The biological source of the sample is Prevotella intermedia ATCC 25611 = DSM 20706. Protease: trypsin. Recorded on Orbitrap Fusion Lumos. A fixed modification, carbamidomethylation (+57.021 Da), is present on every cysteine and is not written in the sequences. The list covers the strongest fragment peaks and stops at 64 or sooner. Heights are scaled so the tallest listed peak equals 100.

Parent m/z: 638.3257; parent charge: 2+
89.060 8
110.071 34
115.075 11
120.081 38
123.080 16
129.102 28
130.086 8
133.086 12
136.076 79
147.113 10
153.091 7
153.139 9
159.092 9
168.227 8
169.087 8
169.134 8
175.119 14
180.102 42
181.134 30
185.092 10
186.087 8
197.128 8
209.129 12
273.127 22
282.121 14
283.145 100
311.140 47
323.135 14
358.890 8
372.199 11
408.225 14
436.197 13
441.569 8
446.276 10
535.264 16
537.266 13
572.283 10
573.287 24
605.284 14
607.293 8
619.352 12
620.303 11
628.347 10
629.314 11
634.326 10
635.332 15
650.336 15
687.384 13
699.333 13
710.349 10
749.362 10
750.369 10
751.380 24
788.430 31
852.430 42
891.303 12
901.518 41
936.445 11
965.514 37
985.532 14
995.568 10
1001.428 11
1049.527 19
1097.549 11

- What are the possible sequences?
  YFLTTGM(+15.99)WLK, secure, 99%

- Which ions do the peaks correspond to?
  283.145: a2, 136.076: imm(Y), 311.140: b2, 852.430: y7, 901.518: y8-CH4SO, 120.081: imm(F), 965.514: y8, 788.430: y7-CH4SO, 129.102: y1-H2O, 751.380: y6, 650.336: y5, 687.384: y6-CH4SO, 629.314: parent-H2O++, 446.276: y3, 147.113: y1, 159.092: imm(W), 130.086: y1-NH3

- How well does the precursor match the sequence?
  Compared with the calculated m/z (638.3257), the error amounts to -0.1 ppm.

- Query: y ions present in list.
  y1, y3, y5, y6, y7 and y8.

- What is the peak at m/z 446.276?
  The identity of the m/z 446.276 peak is y3: the last 3 residues (WLK), charge 1+.

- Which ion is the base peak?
  The identity of the m/z 283.145 peak is a2: the first 2 residues (YF), charge 1+, minus CO.